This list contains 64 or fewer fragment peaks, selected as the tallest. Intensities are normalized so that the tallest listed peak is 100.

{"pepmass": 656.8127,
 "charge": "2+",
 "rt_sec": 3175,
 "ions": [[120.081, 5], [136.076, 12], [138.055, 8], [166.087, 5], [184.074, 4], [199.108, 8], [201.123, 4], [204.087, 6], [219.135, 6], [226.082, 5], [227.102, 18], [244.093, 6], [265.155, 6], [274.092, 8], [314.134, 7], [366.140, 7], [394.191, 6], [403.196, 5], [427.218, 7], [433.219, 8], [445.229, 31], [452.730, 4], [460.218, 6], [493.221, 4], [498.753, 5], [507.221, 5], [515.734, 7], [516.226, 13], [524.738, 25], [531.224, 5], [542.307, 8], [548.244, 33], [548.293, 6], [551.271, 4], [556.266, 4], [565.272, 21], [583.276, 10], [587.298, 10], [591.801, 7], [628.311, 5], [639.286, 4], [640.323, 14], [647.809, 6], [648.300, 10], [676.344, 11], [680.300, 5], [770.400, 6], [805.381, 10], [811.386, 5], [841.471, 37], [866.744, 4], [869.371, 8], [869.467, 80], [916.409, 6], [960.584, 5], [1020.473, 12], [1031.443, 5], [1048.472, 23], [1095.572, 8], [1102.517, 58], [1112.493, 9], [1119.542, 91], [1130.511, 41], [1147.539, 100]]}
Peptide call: REFDKENEVF
Confidence in the match: very high, 99%
Chemical formula: C58H85N15O20 | Calculated monoisotopic mass: 1311.6095 Da | Precursor mass error: +1.0 ppm | Explained intensity: 49% | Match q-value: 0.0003 | From protein: Zinc finger CCCH domain-containing protein 18 (ZC3H18, Q86VM9) | Species: Homo sapiens | Residues whose order the peaks leave open: R1-F3
Assignments: 120.081 imm F, 166.087 y1, 265.155 y2, 403.196 b6++, 433.219 b3, 460.218 b7++, 515.734 b8-H2O++, 516.226 b8-NH3++, 524.738 b8++, 531.224 b4-NH3, 548.244 b4, 565.272 b9-H2O++, 647.809 p-H2O++, 648.300 p-NH3++, 676.344 b5, 805.381 b6, 1020.473 a8, 1031.443 b8-NH3, 1048.472 b8, 1119.542 a9, 1130.511 b9-NH3, 1147.539 b9
Further peaks fit a co-eluting peptide: REKQPMVPESL, 2+, precursor 657.35. Ions: 219.135 y2, 445.229 y4, 542.307 b4, 770.400 b6, 869.467 b7

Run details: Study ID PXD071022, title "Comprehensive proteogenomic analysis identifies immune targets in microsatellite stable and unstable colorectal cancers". The sample derives from Homo sapiens. No enzymatic digestion preceded the measurement of these peptides. Instrument = Orbitrap Ascend.